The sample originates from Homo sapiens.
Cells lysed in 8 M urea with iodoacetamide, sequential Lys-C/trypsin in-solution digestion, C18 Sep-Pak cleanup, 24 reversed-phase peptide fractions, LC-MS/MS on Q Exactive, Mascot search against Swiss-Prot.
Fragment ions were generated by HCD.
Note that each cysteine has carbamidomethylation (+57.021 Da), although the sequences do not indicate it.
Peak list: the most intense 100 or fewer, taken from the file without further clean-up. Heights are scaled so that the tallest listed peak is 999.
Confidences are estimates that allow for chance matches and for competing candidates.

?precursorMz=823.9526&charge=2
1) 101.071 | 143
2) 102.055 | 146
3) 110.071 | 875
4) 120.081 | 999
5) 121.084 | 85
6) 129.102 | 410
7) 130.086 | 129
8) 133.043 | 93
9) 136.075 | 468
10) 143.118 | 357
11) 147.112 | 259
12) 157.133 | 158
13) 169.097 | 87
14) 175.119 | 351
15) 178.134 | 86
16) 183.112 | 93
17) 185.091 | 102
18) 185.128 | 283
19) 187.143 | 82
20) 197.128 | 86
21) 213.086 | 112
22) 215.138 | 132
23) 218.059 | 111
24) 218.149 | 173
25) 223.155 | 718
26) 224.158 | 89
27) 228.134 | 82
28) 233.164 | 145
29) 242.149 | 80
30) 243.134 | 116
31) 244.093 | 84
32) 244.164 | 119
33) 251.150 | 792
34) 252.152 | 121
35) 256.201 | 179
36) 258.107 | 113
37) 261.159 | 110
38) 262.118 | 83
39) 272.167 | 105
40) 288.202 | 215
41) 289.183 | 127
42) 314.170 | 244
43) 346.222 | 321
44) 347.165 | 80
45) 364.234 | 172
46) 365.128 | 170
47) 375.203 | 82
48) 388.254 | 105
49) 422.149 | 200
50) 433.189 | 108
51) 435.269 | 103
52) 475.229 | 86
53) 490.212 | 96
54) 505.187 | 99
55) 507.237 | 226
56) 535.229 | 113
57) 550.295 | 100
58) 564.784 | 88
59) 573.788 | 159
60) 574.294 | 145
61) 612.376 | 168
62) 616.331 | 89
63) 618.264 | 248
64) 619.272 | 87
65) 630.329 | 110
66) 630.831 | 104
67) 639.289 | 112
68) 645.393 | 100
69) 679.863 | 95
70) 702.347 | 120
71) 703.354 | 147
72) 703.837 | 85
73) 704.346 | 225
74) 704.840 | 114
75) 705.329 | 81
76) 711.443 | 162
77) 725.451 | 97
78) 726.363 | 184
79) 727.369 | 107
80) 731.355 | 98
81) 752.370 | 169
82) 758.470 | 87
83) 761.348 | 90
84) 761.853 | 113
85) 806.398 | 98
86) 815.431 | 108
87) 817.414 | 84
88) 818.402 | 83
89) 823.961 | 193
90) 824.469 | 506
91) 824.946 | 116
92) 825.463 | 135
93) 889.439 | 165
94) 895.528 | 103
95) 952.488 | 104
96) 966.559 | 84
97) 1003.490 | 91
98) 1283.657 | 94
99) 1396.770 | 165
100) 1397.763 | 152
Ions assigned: imm H = 110.07 | y1-H2O = 129.10 | y1-NH3 = 130.09 | y1 = 147.11 | y2 = 218.15 | a2 = 223.16 | a2+i = 224.16 | internal-VAA = 242.15 | b2 = 251.15 | b2+i = 252.15 | y3 = 289.18 | b3-H2O = 346.22 | b3 = 364.23 | y4 = 388.25 | b4 = 435.27 | b5 = 550.30 | b11-H2O^2 = 564.78 | b11^2 = 573.79 | b11^2+i = 574.29 | b12^2 = 630.33 | b12^2+i = 630.83 | y7 = 645.39 | b13^2 = 679.86 | b7 = 752.37 | y8 = 758.47 | parent-NH3^2 = 815.43 | b8 = 889.44 | y9 = 895.53 | y10 = 966.56 | y13 = 1283.66 | y14 = 1396.77 | y14+i = 1397.76
Best match: HLLADMAHISGLVAAK
Match confidence: 99%
Alternatives: -
Modifications: none
Formula: C73H123N21O20S
Mass error: -4.1 ppm
Cleavages seen: 13 of 15
From protein: Serine hydroxymethyltransferase, mitochondrial (SHMT2, P34897)
Protein positions: 247-262
Taxon: Homo sapiens
Measured neutral mass: 1645.891 Da
Order not fixed by the main ion series: H1-L2, S10-G11